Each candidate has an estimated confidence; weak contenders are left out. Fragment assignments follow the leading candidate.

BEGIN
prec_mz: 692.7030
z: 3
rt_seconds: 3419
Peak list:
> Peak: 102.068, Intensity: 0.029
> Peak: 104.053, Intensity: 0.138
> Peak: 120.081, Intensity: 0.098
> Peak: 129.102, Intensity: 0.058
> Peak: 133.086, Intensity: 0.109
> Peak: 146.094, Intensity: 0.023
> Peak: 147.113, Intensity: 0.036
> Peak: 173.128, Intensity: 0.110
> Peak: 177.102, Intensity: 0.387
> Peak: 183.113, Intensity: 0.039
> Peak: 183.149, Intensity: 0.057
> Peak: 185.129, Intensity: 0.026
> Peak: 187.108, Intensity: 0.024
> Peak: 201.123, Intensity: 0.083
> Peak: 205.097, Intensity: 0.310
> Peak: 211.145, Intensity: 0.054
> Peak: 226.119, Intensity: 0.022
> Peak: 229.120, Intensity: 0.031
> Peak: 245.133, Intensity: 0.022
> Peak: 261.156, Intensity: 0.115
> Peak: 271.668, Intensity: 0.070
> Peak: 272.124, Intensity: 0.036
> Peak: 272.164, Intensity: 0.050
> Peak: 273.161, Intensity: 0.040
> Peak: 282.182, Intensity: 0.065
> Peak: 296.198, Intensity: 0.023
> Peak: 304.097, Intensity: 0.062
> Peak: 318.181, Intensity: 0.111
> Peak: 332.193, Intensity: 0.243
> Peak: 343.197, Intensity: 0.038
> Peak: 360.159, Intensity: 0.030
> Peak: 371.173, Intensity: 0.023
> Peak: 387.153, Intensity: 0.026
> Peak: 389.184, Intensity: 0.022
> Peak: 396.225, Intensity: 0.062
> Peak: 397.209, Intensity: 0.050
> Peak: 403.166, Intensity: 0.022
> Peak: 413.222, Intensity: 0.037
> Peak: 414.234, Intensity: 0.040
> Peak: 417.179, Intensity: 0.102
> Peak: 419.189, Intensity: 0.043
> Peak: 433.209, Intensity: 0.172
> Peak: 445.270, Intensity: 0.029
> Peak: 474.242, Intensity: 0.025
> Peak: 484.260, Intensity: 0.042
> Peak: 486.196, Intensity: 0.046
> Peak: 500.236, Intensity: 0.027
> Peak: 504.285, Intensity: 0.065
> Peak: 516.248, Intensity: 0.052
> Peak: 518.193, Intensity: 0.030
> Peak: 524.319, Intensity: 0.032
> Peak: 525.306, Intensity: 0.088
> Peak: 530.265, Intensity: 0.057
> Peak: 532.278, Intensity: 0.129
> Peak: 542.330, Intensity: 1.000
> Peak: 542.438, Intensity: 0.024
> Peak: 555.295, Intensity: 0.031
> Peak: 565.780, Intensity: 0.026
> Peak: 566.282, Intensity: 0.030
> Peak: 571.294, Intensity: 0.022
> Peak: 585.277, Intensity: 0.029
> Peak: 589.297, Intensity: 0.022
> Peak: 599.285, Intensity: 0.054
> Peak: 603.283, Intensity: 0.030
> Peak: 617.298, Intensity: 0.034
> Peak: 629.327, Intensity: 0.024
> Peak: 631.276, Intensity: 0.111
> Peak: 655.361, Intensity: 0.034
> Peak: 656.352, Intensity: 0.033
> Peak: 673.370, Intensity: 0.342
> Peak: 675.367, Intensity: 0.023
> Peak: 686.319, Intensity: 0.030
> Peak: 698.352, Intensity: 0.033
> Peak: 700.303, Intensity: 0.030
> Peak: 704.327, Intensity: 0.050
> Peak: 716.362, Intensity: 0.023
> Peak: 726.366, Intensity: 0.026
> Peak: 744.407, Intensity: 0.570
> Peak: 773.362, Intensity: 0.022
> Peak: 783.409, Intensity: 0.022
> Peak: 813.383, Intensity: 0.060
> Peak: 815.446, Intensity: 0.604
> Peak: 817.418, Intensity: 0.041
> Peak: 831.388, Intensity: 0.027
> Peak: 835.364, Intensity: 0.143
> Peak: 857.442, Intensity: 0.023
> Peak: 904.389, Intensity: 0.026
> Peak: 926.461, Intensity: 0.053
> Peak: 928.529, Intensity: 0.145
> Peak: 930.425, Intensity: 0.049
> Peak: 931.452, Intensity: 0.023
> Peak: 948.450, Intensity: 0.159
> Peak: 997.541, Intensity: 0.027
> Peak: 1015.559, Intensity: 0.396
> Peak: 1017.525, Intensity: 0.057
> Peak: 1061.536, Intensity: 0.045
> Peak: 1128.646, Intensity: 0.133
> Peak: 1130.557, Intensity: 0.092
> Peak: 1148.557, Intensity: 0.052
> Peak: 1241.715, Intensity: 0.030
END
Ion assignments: 147.11 [y1] | 261.16 [y2] | 332.19 [y3] | 542.33 [y5] | 271.67 [y5 2+] | 673.37 [y6] | 744.41 [y7] | 815.45 [y8] | 928.53 [y9] | 1015.56 [y10] | 1128.65 [y11] | 205.10 [b2] | 318.18 [b3] | 433.21 [b4] | 532.28 [b5] | 589.30 [b6] | 704.33 [b7] | 835.36 [b8] | 948.45 [b9] | 1061.54 [b10] | 1148.56 [b11] | 129.10 [y1-H2O] | 525.31 [y5-NH3] | 997.54 [y10-H2O] | 686.32 [b7-H2O] | 1130.56 [b11-H2O] | 177.10 [a2] | 504.29 [a5] | 173.13 [int IS-CO] | 183.11 [int IS-H2O] | 183.15 [int PI-CO] | 185.13 [int LA] | 201.12 [int IS] | 211.15 [int PI] | 229.12 [int LD] | 245.13 [int ML] | 272.12 [int DVG] | 282.18 [int PIA] | 304.10 [int GDM] | 343.20 [int SLAA] | 360.16 [int DML] | 371.17 [int AAMP] | 387.15 [int DVGD] | 396.23 [int PIAN] | 403.17 [int VGDM] | 413.22 [int AMPI] | 417.18 [int GDML] | 104.05 [immonium M] | 120.08 [immonium F]
Possible identities:
1. GFLDVGDMLISLAAMPIANK, 0.99
Elemental formula: C93H154N22O27S2
Monoisotopic mass: 2075.0795 Da
Precursor mass error: +3.7 ppm
Bond coverage: 17 of 19
Source protein: Pyruvate kinase (Celly_1256, F0RGQ5)
Residues: 445-464
Organism: Cellulophaga lytica
Residues whose order the peaks leave open: G1-F2, P16-I17

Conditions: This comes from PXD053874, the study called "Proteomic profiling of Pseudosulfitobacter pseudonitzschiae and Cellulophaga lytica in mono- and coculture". Organisms in this study: Cellulophaga lytica and Pseudosulfitobacter pseudonitzschiae. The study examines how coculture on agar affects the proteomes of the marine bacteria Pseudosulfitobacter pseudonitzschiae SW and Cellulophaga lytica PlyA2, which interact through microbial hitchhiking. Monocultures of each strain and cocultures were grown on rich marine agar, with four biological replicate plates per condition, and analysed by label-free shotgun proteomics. The sample: material: cells from agar colonies; medium: RMAR agar (1.2% agar). Proteins were cut into peptides with trypsin. The instrument in this experiment was Orbitrap Exploris 480; ions were fragmented by HCD.